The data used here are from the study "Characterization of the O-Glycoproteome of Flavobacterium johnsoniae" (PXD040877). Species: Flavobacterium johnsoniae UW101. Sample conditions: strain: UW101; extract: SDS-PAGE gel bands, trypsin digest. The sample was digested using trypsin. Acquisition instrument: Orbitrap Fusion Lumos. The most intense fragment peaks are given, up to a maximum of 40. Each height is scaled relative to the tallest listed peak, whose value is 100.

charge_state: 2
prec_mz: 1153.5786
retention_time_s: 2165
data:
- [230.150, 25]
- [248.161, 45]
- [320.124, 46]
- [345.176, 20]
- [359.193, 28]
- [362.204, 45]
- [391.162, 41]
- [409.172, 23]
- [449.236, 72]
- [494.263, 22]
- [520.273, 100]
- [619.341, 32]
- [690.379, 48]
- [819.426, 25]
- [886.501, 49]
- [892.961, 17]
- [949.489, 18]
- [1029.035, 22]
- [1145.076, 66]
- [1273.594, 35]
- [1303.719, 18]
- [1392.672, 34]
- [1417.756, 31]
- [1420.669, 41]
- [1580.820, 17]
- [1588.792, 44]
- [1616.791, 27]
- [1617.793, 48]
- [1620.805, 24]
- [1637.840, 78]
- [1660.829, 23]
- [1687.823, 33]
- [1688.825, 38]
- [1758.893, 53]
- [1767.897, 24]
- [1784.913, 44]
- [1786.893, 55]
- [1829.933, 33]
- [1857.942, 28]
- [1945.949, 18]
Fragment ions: 248.161: y2 | 362.204: y3 | 449.236: y4 | 520.273: y5 | 619.341: y6 | 690.379: y7 | 886.501: y9 | 1303.719: y12 | 1417.756: y13 | 1580.820: y14 | 1637.840: y15 | 819.426: y15^2+ | 1784.913: y16 | 892.961: y16^2+ | 409.172: b4 | 1273.594: b11 | 1420.669: b12 | 1616.791: b14 | 1687.823: b15 | 1786.893: b16 | 1857.942: b17 | 230.150: y2-H2O | 345.176: y3-NH3 | 1620.805: y15-NH3 | 1767.897: y16-NH3 | 320.124: b3-H2O | 391.162: b4-H2O | 1392.672: a12 | 1588.792: a14 | 1758.893: a16 | 1829.933: a17 | 1145.076: parent-NH3^2+ | 359.193: internal SSAL | 1617.793: b14 isotope | 1688.825: b15 isotope
Peptide candidates:
- YSSALFGYNNRFPVAVASNTK [99%]
Modified residues: none | Precursor mass error: -2.8 ppm | Explained intensity: 93% | Bonds covered: 14 of 20 | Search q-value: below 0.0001 | From protein: Uncharacterized protein (Fjoh_0601, A5FMD1) | Location: 1761-1781 | Protein's organism: Flavobacterium johnsoniae | Precursor neutral mass: 2305.143 Da | Order taken from the database: Y1-A4, N10-R11, P13-V14, T20-K21